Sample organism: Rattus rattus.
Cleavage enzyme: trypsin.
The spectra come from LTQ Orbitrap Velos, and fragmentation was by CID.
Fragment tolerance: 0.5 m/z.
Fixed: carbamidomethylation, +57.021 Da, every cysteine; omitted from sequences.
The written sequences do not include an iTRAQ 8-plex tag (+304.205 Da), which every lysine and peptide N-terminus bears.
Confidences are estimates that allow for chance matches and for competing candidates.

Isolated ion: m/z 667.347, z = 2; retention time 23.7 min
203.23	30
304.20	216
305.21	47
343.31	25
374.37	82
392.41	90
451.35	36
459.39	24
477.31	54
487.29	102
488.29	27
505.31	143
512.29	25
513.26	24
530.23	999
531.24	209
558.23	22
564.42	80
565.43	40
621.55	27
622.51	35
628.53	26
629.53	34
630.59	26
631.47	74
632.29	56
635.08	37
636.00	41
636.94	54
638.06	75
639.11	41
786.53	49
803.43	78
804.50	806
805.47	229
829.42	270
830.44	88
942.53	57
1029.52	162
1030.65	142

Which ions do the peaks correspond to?
ion	m/z
y(2)	304.20
y(4)	530.23
y(7)	829.42
y(8)	942.53
b(1)	392.41
b(2)	505.31
b(5)	804.50
y(4)-H2O	512.29
b(2)-H2O	487.29
b(5)-H2O	786.53
a(2)	477.31
b(2)-H2O 13C	488.29
y(4) 13C	531.24
b(5) 13C	805.47
y(7) 13C	830.44

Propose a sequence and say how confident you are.
SIPSDPEER - 0.98

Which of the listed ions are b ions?
b1, b2 and b5.

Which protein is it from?
Chromodomain helicase DNA binding protein 1 (Predicted) (Chd1, A6KB55, Rattus norvegicus), residues 1225 to 1233.